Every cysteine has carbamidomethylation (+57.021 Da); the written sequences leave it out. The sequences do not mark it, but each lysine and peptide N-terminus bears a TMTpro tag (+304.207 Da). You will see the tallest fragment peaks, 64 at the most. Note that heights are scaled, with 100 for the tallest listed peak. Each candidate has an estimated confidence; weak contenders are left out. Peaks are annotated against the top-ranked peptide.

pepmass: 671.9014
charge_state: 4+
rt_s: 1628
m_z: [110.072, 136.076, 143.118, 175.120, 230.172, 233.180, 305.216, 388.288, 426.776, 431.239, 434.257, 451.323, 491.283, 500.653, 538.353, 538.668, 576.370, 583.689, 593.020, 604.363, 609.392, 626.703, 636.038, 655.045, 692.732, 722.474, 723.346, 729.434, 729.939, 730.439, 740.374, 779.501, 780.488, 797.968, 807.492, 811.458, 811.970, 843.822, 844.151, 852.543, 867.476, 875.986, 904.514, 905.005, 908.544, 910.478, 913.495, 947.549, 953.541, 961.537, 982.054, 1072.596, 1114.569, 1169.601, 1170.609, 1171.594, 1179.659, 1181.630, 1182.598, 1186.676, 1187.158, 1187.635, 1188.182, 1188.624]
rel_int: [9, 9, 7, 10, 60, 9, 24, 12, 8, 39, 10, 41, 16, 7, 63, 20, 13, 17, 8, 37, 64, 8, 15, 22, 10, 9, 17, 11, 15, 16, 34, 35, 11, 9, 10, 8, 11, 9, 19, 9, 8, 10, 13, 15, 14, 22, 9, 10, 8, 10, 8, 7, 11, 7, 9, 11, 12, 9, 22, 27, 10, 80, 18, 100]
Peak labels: y1+ +K at 451.323; y2+ +S at 538.353; y3+ +A at 609.392; y4+ +L at 722.474; y5+ +G at 779.501; y6+ +E at 908.544; b2+ +KD at 852.543; b2++ at 426.776; b5+++ +KNT at 500.653; b6++ +N at 807.492; b6+++ at 538.668; b7+++ +Y at 593.020; b8++ +E at 953.541; b8+++ at 636.038; b9++ +G at 982.054; b9+++ at 655.045; b10+++ +L at 692.732; immonium Y at 136.076; whole tag at 305.216
Matches:
1. KDKNTNYEGLASK, 99%
Bond coverage: 9 of 12 | Precursor neutral mass: 2683.576 Da | Stretches of unproven order: K1-D2, K3-T5

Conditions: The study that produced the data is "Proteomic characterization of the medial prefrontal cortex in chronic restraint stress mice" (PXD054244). Taxonomy: Mus musculus. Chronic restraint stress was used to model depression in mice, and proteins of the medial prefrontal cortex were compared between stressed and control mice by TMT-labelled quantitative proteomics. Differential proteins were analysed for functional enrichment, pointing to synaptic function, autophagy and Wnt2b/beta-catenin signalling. Sample conditions: material: medial prefrontal cortex. The digesting enzyme was trypsin. Measurements were performed with Orbitrap Fusion Lumos as the instrument.